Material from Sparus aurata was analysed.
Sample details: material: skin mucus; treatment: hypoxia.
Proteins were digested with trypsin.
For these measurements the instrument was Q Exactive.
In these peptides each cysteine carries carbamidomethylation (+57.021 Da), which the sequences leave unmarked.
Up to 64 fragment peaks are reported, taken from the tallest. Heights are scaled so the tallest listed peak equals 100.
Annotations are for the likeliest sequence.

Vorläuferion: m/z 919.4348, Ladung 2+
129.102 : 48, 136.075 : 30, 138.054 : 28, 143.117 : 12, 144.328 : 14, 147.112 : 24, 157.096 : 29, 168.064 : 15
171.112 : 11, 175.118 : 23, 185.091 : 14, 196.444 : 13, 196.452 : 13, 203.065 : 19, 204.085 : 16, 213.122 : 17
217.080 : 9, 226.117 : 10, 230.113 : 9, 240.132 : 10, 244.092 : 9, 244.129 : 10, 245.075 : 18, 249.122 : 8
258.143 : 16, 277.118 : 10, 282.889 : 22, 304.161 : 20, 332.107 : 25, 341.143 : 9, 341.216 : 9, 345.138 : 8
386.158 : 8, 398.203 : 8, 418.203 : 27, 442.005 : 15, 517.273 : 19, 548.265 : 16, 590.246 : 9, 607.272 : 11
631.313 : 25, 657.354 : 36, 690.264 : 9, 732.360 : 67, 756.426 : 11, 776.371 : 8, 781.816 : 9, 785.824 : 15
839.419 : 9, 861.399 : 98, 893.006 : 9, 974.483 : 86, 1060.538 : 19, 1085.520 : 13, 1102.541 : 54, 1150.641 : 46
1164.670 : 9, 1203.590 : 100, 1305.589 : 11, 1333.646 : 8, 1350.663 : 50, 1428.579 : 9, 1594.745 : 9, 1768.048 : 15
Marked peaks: 175.118 (y(1)), 304.161 (y(2)), 418.203 (y(3)), 517.273 (y(4)), 631.313 (y(5)), 732.360 (y(6)), 861.399 (y(7)), 974.483 (y(8)), 1102.541 (y(9)), 1203.590 (y(10)), 1350.663 (y(11)), 1594.745 (y(13)), 157.096 (b(2)), 244.129 (b(3)), 1085.520 (y(9)-NH3), 1333.646 (y(11)-NH3), 226.117 (b(3)-H2O), 341.143 (b(4)-H2O), 129.102 (a(2)), 203.065 (internal SD), 217.080 (internal DE-CO), 230.113 (internal TQ), 244.092 (internal NE), 245.075 (internal DE), 249.122 (internal FT), 277.118 (internal EF), 332.107 (internal SDE), 345.138 (internal ETN)
Hits:
* GVSDEFTQLETNVNER 99%
Molecular formula: C76H120N22O31
Cleavages seen: 13 of 15
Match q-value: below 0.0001
Source protein: Microtubule actin crosslinking factor 1 (MACF1, A0A671XCI9)
Location: 2515-2530
Taxon: Sparus aurata
Neutral mass: 1836.855 Da
Residues whose order the peaks leave open: G1-V2, D4-E5